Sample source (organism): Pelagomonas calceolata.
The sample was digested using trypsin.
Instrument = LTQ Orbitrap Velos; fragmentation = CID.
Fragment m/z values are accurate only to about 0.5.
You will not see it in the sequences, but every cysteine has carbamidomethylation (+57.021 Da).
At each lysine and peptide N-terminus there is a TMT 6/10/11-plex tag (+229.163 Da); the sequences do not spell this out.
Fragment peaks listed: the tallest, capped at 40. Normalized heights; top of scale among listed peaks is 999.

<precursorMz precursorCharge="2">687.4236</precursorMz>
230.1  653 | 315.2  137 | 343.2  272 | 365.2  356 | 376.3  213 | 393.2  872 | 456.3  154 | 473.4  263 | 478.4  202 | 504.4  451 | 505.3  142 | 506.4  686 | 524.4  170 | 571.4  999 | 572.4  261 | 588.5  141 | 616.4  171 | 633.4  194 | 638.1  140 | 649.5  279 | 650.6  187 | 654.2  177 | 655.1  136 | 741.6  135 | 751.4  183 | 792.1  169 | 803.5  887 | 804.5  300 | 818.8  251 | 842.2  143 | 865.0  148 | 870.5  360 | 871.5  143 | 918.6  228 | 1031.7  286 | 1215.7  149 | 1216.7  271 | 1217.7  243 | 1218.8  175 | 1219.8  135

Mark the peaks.
| m/z | ion |
|---|---|
| 571.4 | b3+ |
| 803.5 | y5+ |
| 393.2 | y5-H2O++ |
| 504.4 | y2+ |
| 870.5 | b6+ |
| 804.5 | y5+ 13C |
| 1031.7 | y7+ |
| 343.2 | b1+ |
| 572.4 | b3+ 13C |
| 918.6 | y6+ |
| 376.3 | y1+ |
| 633.4 | y3+ |
| 616.4 | y3-NH3+ |
| 456.3 | b2+ |
| 871.5 | b6+ 13C |
| 505.3 | y2+ 13C |
| 315.2 | a1+ |
| 741.6 | b5+ |

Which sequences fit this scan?
#1 ILDGIEQK | 0.99

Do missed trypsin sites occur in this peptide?
No.

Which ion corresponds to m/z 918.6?
The ion y6+ gives the peak at m/z 918.6; it corresponds to the last 6 residues (DGIEQK), charge 1+.

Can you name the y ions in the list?
y1, y2, y3, y5, y6 and y7.

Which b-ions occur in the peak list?
b1, b2, b3, b5 and b6.